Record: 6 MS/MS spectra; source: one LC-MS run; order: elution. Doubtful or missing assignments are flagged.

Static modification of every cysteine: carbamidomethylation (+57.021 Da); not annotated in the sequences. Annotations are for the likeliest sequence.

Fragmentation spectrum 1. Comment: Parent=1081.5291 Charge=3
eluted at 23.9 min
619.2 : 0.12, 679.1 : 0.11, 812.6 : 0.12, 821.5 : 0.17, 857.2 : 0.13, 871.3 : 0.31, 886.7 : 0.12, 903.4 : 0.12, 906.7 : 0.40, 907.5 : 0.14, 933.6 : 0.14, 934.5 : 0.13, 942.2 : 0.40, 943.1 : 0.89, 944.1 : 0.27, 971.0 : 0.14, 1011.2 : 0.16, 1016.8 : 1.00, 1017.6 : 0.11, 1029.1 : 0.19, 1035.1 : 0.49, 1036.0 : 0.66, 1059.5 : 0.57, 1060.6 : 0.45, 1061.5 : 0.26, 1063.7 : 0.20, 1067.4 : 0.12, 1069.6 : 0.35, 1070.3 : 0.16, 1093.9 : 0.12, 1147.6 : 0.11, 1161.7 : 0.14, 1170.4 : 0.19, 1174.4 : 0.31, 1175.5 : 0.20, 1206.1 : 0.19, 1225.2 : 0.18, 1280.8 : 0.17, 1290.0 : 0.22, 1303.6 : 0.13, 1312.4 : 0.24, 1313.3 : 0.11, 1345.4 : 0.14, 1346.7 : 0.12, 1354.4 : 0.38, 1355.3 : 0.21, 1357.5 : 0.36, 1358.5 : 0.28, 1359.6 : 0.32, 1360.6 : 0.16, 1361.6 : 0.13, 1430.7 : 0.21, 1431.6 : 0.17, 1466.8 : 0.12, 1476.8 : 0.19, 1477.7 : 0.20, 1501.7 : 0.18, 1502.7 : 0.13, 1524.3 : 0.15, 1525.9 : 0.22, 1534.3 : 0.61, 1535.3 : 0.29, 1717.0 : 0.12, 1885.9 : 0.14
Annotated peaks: 619.2 y5, 679.1 b13 2+, 821.5 b16 2+, 871.3 b17 2+, 886.7 y18 2+, 903.4 y8, 906.7 b18 2+, 943.1 y19 2+, 1016.8 y30 3+, 1029.1 y21 2+, 1059.5 y10, 1060.6 y10 M+1, 1069.6 y22-H2O 2+, 1170.4 b24 2+, 1174.4 y11, 1175.5 y11 M+1, 1225.2 y24 2+, 1290.0 y25 2+, 1312.4 b27 2+, 1346.7 b28-H2O 2+, 1354.4 y26 2+, 1357.5 b13, 1358.5 b13 M+1, 1359.6 y13, 1360.6 y13 M+1, 1430.7 y14, 1431.6 y14 M+1, 1476.8 b30 2+, 1501.7 y15, 1502.7 y15 M+1, 1524.3 y30 2+, 1534.3 b31 2+
Interpretation: HGGPADEERHVGDLGNVAAGKDGVANVSIEDR via the M+1 peak
Confidence: fair, 70%
Could also be: HGGPADEERHVGDLGN(+0.98)VAAGKDGVANVSIEDR (speculative, 10%); other (speculative, 20%)

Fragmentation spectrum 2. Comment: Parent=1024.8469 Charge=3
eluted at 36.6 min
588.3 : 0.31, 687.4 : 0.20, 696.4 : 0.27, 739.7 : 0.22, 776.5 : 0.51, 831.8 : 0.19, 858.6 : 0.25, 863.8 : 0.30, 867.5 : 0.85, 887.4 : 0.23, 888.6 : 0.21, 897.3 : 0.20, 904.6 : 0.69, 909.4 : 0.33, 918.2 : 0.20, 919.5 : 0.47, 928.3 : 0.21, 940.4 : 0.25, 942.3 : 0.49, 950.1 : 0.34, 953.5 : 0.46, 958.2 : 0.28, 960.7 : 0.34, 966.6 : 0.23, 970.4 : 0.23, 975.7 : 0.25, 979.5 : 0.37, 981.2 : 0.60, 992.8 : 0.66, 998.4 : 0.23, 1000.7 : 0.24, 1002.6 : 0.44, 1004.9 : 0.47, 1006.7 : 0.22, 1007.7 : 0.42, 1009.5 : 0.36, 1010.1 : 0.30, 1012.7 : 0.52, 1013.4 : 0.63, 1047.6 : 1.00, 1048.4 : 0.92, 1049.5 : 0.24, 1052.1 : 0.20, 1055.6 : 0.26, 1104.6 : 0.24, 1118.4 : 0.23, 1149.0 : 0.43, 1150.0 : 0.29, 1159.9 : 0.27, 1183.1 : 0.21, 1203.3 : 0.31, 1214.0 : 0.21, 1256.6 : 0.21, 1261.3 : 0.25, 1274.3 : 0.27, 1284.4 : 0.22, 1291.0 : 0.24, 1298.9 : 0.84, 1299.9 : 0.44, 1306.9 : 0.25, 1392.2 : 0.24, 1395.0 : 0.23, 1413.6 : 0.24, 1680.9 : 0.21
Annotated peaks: 696.4 y14 2+, 831.8 b16-H2O 2+, 863.8 y17 2+, 950.1 y10, 966.6 b29 3+, 975.7 y29 3+, 1012.7 y20 2+, 1013.4 b19 2+, 1047.6 y11, 1149.0 y22 2+, 1298.9 y25 2+, 1680.9 b16
Interpretation: FTGGIGNKLCALLYGDSEKPAESGGSVTSR via the M+1 peak
Confidence: good, 85%
Could also be: other (speculative, 15%)

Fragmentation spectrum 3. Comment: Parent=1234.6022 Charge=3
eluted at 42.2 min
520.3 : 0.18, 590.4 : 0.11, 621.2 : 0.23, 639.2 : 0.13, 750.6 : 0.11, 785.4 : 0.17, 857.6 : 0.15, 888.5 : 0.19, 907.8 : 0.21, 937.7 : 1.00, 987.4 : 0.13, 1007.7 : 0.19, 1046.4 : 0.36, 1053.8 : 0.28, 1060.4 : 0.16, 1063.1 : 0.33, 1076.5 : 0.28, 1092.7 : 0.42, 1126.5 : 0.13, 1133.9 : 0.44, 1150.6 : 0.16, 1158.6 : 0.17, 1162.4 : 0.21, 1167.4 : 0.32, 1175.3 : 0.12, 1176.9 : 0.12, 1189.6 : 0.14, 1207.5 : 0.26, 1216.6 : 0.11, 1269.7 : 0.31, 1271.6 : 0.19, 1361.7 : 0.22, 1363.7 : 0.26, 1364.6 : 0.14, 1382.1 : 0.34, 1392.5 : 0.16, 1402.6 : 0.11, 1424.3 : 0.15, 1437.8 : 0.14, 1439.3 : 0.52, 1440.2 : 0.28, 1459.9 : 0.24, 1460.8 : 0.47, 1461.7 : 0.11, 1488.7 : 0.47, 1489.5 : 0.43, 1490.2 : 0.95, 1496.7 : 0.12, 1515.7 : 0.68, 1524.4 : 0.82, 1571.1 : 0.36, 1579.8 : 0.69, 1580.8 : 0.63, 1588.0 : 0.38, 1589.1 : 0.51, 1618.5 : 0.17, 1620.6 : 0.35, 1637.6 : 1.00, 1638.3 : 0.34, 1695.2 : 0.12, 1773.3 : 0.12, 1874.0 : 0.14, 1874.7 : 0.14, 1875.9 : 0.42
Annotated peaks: 621.2 y5, 857.6 b17 2+ or y14 2+, 937.7 y15 2+, 1176.9 b32 3+, 1207.5 b23-NH3 2+ or b23-H2O 2+, 1271.6 y10, 1402.6 y23-H2O 2+, 1488.7 y25 2+, 1496.7 b15-H2O, 1524.4 y26 2+, 1588.0 y27 2+, 1637.6 y28 2+, 1874.0 y15
Interpretation: AGSVLVQAGPWVGYEQAN(+0.98)CKGEQFVFEKGEYPR
Confidence: fair, 70%
Could also be: AGSVLVQAGPWVGYEQ(+0.98)ANCKGEQFVFEKGEYPR (speculative, 10%); AGSVLVQAGPWVGYEQANCKGEQ(+0.98)FVFEKGEYPR (speculative, 5%); other (speculative, 15%)

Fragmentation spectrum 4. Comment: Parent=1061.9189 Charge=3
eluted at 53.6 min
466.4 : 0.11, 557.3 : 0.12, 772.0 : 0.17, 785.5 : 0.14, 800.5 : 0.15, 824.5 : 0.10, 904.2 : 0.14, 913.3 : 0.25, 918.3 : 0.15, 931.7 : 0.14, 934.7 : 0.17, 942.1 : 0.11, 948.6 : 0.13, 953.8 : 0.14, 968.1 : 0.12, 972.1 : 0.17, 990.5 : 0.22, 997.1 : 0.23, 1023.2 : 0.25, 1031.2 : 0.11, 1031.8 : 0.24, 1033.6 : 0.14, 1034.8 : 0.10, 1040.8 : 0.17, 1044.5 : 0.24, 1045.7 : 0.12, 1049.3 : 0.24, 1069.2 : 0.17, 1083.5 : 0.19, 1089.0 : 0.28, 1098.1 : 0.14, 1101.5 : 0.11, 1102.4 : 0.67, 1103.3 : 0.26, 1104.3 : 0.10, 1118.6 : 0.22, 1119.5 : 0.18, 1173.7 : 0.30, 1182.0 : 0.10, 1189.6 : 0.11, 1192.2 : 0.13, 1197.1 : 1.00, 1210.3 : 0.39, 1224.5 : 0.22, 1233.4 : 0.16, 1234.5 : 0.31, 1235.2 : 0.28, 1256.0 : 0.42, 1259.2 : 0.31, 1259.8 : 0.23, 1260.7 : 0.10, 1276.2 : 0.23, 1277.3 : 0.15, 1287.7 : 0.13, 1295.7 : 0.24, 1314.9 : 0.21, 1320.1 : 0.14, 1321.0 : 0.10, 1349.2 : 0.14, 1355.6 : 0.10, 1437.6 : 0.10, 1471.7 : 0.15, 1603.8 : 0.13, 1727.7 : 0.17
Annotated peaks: no ion series assigned
Interpretation: unidentified

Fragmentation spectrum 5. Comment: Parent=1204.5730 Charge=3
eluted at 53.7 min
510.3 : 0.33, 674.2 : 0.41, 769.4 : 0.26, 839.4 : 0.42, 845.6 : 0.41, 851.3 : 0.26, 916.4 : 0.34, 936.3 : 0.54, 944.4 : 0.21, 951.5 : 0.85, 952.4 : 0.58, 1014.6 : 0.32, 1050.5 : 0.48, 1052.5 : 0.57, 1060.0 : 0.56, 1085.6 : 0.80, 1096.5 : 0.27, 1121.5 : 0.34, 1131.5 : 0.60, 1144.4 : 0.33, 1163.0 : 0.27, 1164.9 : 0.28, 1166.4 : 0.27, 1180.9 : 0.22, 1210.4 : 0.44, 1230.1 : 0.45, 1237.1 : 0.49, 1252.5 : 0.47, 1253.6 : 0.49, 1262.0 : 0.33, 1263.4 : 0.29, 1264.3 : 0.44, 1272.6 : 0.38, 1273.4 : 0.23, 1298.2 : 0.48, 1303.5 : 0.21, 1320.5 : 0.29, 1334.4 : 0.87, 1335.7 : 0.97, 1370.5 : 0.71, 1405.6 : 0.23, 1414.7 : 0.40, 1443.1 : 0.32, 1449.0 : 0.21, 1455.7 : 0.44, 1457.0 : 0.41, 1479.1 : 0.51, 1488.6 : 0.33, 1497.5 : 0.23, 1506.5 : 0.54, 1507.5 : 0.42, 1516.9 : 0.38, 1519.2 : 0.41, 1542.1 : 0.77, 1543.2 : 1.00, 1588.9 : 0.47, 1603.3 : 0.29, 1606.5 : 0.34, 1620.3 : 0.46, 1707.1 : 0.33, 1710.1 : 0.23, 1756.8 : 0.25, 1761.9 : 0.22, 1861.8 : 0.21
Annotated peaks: 944.4 b10 or b19 2+, 951.5 y7, 952.4 y7 M+1, 1050.5 y8, 1121.5 y9, 1164.9 y20 2+, 1252.5 y10, 1262.0 y22 2+, 1334.4 y24 2+, 1405.6 y26 2+, 1455.7 y27 2+, 1497.5 y28-H2O 2+ or y28-NH3 2+, 1506.5 y28 2+, 1542.1 y29 2+, 1710.1 b33-H2O 2+ or b33-NH3 2+
Interpretation: ISSIQATTAAGSGHPTSCCSAAEIMAVLFFHTMR via the M+1 peak
Confidence: fair, 70%
Could also be: other (speculative, 30%)

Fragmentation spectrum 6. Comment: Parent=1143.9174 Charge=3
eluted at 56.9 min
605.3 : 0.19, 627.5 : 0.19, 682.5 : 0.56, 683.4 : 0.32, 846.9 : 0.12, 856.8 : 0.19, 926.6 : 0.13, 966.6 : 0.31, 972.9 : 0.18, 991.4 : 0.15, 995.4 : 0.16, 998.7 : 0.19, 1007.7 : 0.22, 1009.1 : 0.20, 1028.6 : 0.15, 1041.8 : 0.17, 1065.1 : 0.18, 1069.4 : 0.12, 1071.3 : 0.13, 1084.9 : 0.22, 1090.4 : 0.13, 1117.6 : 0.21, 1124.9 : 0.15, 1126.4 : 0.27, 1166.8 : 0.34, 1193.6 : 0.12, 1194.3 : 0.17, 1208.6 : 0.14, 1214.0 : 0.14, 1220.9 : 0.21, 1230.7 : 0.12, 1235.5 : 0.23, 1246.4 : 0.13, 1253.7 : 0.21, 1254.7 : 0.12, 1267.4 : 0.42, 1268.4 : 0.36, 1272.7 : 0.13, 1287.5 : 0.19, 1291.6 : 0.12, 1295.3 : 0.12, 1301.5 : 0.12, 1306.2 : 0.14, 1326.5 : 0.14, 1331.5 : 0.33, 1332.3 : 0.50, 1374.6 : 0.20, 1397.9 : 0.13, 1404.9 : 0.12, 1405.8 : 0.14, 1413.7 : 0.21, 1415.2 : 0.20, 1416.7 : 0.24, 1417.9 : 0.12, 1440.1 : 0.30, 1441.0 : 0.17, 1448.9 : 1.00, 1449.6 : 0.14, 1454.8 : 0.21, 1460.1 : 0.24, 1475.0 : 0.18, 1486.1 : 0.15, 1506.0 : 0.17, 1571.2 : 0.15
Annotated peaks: 605.3 b6, 627.5 y12 2+, 682.5 y6, 683.4 y6 M+1, 966.6 y26 3+, 998.7 y9, 1007.7 y19 2+, 1065.1 y20 2+, 1166.8 y11, 1194.3 y22 2+, 1253.7 y12, 1254.7 y12 M+1, 1267.4 b23 2+, 1331.5 y24 2+, 1374.6 b25 2+, 1416.7 b12, 1448.9 y26 2+, 1454.8 y14
Interpretation: AFAMIAYKFEEDIIN(+0.98)SMSNSPATSKPPVTLR
Confidence: tentative, 45%
Could also be: AFAMIAYKFEEDIINSMSN(+0.98)SPATSKPPVTLR (speculative, 25%); AFAMIAYKFEEDIINSMSNSPATSKPPVTLR via the M+1 peak (speculative, 15%); other (speculative, 15%)

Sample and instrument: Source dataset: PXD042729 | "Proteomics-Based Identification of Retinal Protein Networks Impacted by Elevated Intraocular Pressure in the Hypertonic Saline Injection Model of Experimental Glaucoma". The sample analysed here came from Rattus norvegicus. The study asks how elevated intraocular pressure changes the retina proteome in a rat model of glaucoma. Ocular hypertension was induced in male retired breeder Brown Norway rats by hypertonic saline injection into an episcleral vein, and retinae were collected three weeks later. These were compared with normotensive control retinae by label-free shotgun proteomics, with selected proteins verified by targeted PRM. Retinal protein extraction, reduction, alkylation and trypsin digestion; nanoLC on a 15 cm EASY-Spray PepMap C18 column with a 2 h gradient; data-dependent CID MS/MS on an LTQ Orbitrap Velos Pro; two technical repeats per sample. Sample conditions: strain: Brown Norway; material: retina. Proteins were proteolysed with trypsin. These spectra were measured on LTQ Orbitrap Velos. Fragment masses are of low resolution, good to about 0.5 m/z.